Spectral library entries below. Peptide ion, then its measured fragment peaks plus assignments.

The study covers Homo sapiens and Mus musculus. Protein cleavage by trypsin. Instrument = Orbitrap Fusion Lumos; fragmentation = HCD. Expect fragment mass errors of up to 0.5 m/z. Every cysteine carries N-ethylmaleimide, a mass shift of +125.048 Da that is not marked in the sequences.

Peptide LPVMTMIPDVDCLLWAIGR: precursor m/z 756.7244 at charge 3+
602.3 Th / 100 (y5)
786.5 Th / 71 (b7)
715.4 Th / 71 (y6)
416.3 Th / 65 (y4)
603.4 Th / 58
828.4 Th / 57 (y7)
673.4 Th / 50 (b6)
159.2 Th / 39 (immonium W)
883.5 Th / 38 (b8)
1213.5 Th / 37
201.1 Th / 37
213.1 Th / 35
524.4 Th / 32
232.2 Th / 32 (y2)
655.4 Th / 27 (b6-H2O)
768.3 Th / 25 (b13-H2O^2 or b7-H2O)
542.3 Th / 25 (b5)
787.5 Th / 24 (b7 13C)
1172.7 Th / 23
719.7 Th / 23
427.2 Th / 22
946.4 Th / 22
1053.5 Th / 22
998.5 Th / 22 (b9)
415.3 Th / 22
1171.7 Th / 20 (y9)
1056.7 Th / 19 (y8)
697.6 Th / 19
709.2 Th / 19
358.4 Th / 19 (y6^2)
1413.7 Th / 19
724.5 Th / 19
344.2 Th / 18
293.1 Th / 18
413.3 Th / 18
173.2 Th / 18 (y3^2)
994.6 Th / 17
832.9 Th / 17
738.6 Th / 17
328.0 Th / 17
316.2 Th / 16
1120.5 Th / 16
1095.6 Th / 16
1097.6 Th / 15 (b10)
764.6 Th / 15
1347.6 Th / 15
479.1 Th / 15
1282.8 Th / 15
809.6 Th / 15
459.1 Th / 14
1441.5 Th / 14
953.2 Th / 14
808.4 Th / 14
999.5 Th / 14 (b9 13C)
531.2 Th / 14
294.0 Th / 13
235.0 Th / 13
417.0 Th / 13
932.6 Th / 13
187.1 Th / 13
432.9 Th / 13
284.3 Th / 13
606.3 Th / 12
1128.5 Th / 12
647.9 Th / 12
853.5 Th / 12
690.3 Th / 12
447.1 Th / 12
689.4 Th / 12
1048.9 Th / 11
346.2 Th / 11
301.2 Th / 11
898.3 Th / 11
1131.7 Th / 11
727.6 Th / 11
635.4 Th / 11
904.1 Th / 11
546.2 Th / 11
732.5 Th / 11
477.2 Th / 11
1020.4 Th / 11
429.1 Th / 11
714.2 Th / 11
457.1 Th / 10
345.4 Th / 10
1072.4 Th / 10
507.2 Th / 10
274.3 Th / 10
741.7 Th / 10
1270.7 Th / 9 (y10)
1576.3 Th / 9
916.9 Th / 9
581.3 Th / 9
1212.4 Th / 9
147.0 Th / 9
246.9 Th / 9
412.2 Th / 9
310.2 Th / 9 (b3)
710.4 Th / 9
799.7 Th / 9
Match confidence: 99%

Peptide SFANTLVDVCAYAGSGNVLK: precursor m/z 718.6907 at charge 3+
674.4 Th / 100 (y7)
745.4 Th / 65 (y8)
207.1 Th / 47 (a2)
675.4 Th / 40 (y7 13C)
908.5 Th / 36 (y9)
201.1 Th / 33
746.4 Th / 30 (y8 13C)
617.4 Th / 25 (y6)
235.2 Th / 24 (b2)
909.5 Th / 20 (y9 13C)
979.5 Th / 19 (y10)
848.4 Th / 18 (b8)
1207.6 Th / 17 (y11)
947.5 Th / 15 (b9)
530.4 Th / 15 (y5)
147.1 Th / 14 (y1)
300.1 Th / 13
415.2 Th / 13
919.5 Th / 13 (a9)
549.8 Th / 12
948.5 Th / 12
187.1 Th / 12
980.5 Th / 12 (y10 13C)
618.3 Th / 12 (y6 13C)
260.2 Th / 12 (y2)
521.3 Th / 11 (b5)
213.2 Th / 11
701.4 Th / 10
849.4 Th / 10 (b8 13C)
215.1 Th / 10
1208.6 Th / 9 (y11 13C)
634.4 Th / 9 (b6)
920.5 Th / 9
501.3 Th / 9
429.2 Th / 9
929.6 Th / 9
616.4 Th / 9 (b6-H2O)
342.1 Th / 9
185.1 Th / 9
216.1 Th / 9
500.4 Th / 9
831.3 Th / 9
399.4 Th / 9
483.3 Th / 9
375.3 Th / 8
714.5 Th / 8
199.2 Th / 8
710.5 Th / 8
503.2 Th / 8 (b5-H2O)
965.5 Th / 8
716.4 Th / 8 (b7-NH3)
314.2 Th / 8
686.4 Th / 8
645.4 Th / 8
502.3 Th / 8
676.4 Th / 8
387.2 Th / 8
930.5 Th / 8
486.3 Th / 8
272.1 Th / 7
227.2 Th / 7
490.3 Th / 7 (y10^2)
599.3 Th / 7
370.2 Th / 7
269.2 Th / 7
732.4 Th / 7
306.3 Th / 7 (b3)
244.2 Th / 7
474.3 Th / 7
485.3 Th / 7
427.2 Th / 7
328.2 Th / 7
536.0 Th / 7
183.2 Th / 7
587.3 Th / 7
431.2 Th / 7
287.2 Th / 7
715.5 Th / 7
700.4 Th / 6
598.2 Th / 6
261.1 Th / 6
727.3 Th / 6
1016.5 Th / 6
534.2 Th / 6
582.4 Th / 6
747.3 Th / 6
445.3 Th / 6
673.5 Th / 6
571.3 Th / 6
487.3 Th / 6
585.2 Th / 6
159.1 Th / 6
173.2 Th / 6
284.2 Th / 6
876.5 Th / 6
880.4 Th / 6
468.6 Th / 6
830.4 Th / 6 (b8-H2O)
316.1 Th / 6
733.4 Th / 6
Match confidence: 99%